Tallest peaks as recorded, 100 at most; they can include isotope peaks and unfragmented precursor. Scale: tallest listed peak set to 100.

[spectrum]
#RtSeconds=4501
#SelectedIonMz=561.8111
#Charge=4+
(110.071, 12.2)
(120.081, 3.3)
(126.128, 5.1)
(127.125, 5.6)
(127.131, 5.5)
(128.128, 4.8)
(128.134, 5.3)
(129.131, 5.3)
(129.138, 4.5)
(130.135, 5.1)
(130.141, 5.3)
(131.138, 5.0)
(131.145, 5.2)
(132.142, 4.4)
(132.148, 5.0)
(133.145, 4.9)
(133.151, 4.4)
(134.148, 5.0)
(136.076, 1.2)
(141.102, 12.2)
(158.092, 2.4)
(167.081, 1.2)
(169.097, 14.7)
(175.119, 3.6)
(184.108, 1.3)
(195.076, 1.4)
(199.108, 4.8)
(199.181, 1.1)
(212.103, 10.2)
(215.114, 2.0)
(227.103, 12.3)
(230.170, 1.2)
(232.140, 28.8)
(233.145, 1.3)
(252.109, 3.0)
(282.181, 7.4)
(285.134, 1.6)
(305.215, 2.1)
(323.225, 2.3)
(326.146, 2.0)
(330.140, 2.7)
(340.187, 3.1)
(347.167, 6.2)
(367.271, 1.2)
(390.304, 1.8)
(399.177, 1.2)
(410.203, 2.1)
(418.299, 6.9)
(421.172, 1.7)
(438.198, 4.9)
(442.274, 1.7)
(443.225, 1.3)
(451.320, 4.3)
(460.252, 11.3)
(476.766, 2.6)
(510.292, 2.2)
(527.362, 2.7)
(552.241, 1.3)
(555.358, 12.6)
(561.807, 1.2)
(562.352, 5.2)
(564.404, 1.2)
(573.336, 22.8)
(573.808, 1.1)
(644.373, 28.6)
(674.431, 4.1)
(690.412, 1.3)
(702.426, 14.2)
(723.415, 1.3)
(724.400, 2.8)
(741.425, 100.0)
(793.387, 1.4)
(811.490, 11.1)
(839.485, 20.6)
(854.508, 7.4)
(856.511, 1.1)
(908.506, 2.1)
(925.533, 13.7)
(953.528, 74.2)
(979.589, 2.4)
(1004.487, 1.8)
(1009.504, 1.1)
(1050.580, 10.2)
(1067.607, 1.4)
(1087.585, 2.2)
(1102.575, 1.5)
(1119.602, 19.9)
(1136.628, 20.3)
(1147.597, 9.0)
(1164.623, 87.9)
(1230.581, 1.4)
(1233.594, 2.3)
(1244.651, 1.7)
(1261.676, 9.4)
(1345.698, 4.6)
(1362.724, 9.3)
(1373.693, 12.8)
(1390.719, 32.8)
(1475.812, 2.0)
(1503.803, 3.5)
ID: [+304.2071]-LHFHNPNPEIPALLDGR - very high, 99%
Modifications: a TMTpro tag on the N-terminus; Elemental formula: C96[13C]7H159N27[15N]2O27; Theoretical neutral mass: 2243.2136 Da; Error: +0.8 ppm; Share of listed intensity explained: 91%; Bonds covered: 16 of 16; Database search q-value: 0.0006; From protein: Fatty acid synthase (Fasn, P12785); Protein's organism: Rattus norvegicus; Measured neutral mass: 2243.215 Da
Ion assignments: H immonium at 110.071, F immonium at 120.081, reporter ion at 126.128, reporter ion at 127.125, reporter ion at 127.131, reporter ion at 128.128, reporter ion at 128.134, reporter ion at 129.131, reporter ion at 129.138, reporter ion at 130.135, reporter ion at 130.141, reporter ion at 131.138, reporter ion at 131.145, reporter ion at 132.142, reporter ion at 132.148, reporter ion at 133.145, reporter ion at 133.151, reporter ion at 134.148, internal-PA-CO at 141.102, y1-NH3 at 158.092, internal-PA at 169.097, y1 at 175.119, internal-NP-CO at 184.108, internal-PE-CO at 199.108, internal-NP at 212.103, y2-NH3 at 215.114, internal-PE at 227.103, y2 at 232.140, y2 iso1 at 233.145, internal-HN at 252.109, internal-IPA at 282.181, internal-HF at 285.134, tag ion at 305.215, internal-NPN at 326.146, y3-NH3 at 330.140, internal-PEI at 340.187, y3 at 347.167, a1 at 390.304, internal-FHN at 399.177, b1 at 418.299, internal-PNPE at 438.198, y4-NH3 at 443.225, y4 at 460.252, internal-PALLD at 510.292, a2 at 527.362, b2 at 555.358, precursor++++ at 561.807, y5 at 573.336, b7-H2O++ at 573.808, y6 at 644.373, a3 at 674.431, b3 at 702.426, y7-H2O at 723.415, y7-NH3 at 724.400, y7 at 741.425, a4 at 811.490, b4 at 839.485, y8 at 854.508, a5 at 925.533, b5 at 953.528, b6 at 1050.580, a7 at 1136.628, b7-NH3 at 1147.597, b7 at 1164.623, b8-NH3 at 1244.651, b8 at 1261.676, a9 at 1362.724, b9-NH3 at 1373.693, b9 at 1390.719, a10 at 1475.812, b10 at 1503.803

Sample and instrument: Biological source: Rattus norvegicus. Enzymatic digestion was performed using trypsin. Instrument: Q Exactive HF.